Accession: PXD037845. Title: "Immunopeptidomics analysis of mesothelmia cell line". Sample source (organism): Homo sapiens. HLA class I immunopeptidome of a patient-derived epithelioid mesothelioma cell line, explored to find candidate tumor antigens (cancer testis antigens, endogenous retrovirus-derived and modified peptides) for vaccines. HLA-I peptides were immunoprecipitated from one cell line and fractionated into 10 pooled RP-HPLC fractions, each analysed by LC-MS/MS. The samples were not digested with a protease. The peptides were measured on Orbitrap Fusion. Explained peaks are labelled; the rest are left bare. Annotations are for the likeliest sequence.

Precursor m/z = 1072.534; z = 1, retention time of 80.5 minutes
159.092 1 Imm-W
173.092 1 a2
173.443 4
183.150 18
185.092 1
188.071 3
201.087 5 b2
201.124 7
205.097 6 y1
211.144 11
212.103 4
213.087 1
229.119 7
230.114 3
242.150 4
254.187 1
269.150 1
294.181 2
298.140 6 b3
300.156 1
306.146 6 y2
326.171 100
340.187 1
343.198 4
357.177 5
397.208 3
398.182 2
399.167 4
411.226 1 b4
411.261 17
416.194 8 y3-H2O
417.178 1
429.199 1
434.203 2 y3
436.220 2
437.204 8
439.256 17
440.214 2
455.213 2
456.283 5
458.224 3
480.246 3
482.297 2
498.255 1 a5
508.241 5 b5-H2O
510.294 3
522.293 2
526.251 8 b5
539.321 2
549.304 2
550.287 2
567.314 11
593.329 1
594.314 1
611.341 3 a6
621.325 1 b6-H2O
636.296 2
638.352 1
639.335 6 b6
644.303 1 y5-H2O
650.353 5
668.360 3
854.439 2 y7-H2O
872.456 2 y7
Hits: {"AEPIDIQTW": "confident, 99%"}
Modifications: none
Explained intensity: 19%
Backbone bonds with an ion: 7 of 8
Protein match: Acyl-CoA:lysophosphatidylglycerol acyltransferase 1 (LPGAT1, Q92604)
Measured neutral mass: 1071.527 Da